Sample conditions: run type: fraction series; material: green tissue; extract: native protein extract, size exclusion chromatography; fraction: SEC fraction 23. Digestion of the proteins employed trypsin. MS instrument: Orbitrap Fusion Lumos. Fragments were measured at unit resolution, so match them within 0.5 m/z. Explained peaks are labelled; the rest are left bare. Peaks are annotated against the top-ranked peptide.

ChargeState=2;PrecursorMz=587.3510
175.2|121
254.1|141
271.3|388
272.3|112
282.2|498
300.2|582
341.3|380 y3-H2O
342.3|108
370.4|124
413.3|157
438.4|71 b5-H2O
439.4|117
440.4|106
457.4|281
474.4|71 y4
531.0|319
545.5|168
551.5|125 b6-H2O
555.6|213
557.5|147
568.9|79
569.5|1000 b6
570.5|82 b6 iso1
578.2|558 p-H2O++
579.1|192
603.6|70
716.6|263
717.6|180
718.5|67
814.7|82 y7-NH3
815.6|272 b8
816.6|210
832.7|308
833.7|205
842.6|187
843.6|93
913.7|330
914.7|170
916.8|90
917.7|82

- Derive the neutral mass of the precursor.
  1172.687 Da; that is (m/z − 1.00728) times 2.

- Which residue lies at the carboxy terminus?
  Lysine, i.e. K.

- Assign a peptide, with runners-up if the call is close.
  SVGVLLMDVLK [95%]

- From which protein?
  Uncharacterized protein (SELMODRAFT_446422, D8SR93), residues 177 to 187 (other genes whose proteins hold it: 1).

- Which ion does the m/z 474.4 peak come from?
  Peak m/z 474.4 -> y4: the last 4 residues (DVLK), charge 1+.